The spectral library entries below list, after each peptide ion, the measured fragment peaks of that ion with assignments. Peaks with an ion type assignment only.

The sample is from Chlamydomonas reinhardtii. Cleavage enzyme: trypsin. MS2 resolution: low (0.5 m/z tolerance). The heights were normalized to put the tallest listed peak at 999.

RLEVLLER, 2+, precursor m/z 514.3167
175.07[411] = y1 / 381.17[129] = b3-H2O
399.24[273] = b3 / 498.34[142] = b4
611.44[306] = b5 / 629.43[374] = y5
724.49[446] = b6 / 725.52[210] = b6 iso1
758.49[184] = y6 / 825.53[125] = a7
853.56[999] = b7 / 871.61[410] = y7
872.56[136] = y7 iso1
Confidence: 0.99